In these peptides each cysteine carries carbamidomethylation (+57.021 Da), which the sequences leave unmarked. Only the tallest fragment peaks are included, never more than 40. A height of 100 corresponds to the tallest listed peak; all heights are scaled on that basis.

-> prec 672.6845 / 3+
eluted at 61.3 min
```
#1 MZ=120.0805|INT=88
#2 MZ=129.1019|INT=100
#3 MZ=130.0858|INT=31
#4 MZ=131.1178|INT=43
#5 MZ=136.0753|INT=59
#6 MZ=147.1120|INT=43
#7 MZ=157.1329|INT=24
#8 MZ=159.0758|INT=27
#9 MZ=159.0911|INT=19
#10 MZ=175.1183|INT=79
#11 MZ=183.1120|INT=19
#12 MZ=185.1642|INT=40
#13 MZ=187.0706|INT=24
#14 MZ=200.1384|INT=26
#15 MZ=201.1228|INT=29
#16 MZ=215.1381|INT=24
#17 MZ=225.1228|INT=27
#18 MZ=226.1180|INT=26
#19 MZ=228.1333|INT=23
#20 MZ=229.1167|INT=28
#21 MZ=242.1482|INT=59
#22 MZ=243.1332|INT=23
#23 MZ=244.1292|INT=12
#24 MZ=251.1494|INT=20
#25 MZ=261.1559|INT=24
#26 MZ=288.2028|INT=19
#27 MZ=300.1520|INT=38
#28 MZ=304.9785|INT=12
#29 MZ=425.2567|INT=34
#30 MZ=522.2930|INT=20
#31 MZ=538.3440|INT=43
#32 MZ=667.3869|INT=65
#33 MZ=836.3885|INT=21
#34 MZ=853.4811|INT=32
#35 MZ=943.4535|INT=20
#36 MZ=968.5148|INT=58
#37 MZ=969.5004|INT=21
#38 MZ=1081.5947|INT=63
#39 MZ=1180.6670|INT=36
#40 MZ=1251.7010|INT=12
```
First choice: LQEQEHAVLDSVELHLR (0.99)
Elemental formula: C87H142N26O29 | Theoretical neutral mass: 2015.0436 Da | Precursor mass error: -5.9 ppm | Source protein: Sentrin-specific protease 1 (Senp1, P59110) | Neutral mass: 2015.032 Da | Order taken from the database: L1-Q2, E3-H6, S11-V12
Peak assignments: 175.1183 = y1, 288.2028 = y2, 425.2567 = y3, 538.3440 = y4, 667.3869 = y5, 853.4811 = y7, 968.5148 = y8, 1081.5947 = y9, 1180.6670 = y10, 1251.7010 = y11, 242.1482 = b2, 836.3885 = b7, 225.1228 = b2-NH3

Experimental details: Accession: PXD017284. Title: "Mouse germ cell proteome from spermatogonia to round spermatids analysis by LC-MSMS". Sample origin: Mus musculus. Protease: trypsin. Instrument = Q Exactive HF; fragmentation = HCD.